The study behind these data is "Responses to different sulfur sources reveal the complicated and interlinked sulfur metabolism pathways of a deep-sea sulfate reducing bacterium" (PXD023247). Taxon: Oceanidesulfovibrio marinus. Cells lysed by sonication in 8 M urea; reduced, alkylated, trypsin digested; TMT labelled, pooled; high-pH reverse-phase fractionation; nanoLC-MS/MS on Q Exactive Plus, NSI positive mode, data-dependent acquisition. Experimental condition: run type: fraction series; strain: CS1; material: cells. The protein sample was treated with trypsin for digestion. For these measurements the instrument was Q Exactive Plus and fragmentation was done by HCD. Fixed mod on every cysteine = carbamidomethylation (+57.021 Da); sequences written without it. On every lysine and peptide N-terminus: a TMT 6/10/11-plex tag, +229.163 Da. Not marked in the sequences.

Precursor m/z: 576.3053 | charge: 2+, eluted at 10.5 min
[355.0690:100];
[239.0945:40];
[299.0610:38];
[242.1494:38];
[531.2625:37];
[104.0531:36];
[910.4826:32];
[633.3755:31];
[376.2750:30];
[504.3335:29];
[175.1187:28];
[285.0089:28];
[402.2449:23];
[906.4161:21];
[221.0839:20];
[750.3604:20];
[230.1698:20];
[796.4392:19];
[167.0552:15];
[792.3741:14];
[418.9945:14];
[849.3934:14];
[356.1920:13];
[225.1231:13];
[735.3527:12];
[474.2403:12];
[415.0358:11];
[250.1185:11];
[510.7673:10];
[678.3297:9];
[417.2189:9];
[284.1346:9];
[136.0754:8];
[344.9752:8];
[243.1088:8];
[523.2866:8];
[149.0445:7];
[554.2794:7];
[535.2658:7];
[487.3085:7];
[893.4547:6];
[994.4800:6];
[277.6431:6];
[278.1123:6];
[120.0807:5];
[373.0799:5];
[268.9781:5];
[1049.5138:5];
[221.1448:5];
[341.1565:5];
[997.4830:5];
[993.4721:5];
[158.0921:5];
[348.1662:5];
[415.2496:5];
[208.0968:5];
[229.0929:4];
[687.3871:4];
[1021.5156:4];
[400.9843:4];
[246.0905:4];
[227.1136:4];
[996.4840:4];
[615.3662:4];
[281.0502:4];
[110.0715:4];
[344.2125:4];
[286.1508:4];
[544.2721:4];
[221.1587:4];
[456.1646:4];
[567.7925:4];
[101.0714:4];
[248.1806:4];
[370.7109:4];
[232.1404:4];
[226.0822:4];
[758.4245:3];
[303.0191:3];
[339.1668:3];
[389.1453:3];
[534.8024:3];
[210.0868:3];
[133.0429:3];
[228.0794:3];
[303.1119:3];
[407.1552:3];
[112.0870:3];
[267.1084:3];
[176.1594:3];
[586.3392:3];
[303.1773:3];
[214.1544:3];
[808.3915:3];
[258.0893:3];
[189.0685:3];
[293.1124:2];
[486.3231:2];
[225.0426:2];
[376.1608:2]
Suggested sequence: NAYGDVQR
Probability: 0.90
Modifications: only the fixed ones; Theoretical neutral mass: 1150.5934 Da; Precursor error: +2.3 ppm; Intensity explained: 12%; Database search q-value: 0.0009; Organism: Oceanidesulfovibrio marinus
Marked peaks: 175.1187 (y1) | 402.2449 (y3) | 750.3604 (b5) | 230.1698 (tag ion) | 136.0754 (imm Y) | 158.0921 (y1-NH3) | 415.2496 (b2) | 344.2125 (b1) | 286.1508 (y2-NH3) | 567.7925 (prec-NH3 2+) | 101.0714 (imm Q) | 112.0870 (imm R-NH3) | 303.1773 (y2) | 808.3915 (y7)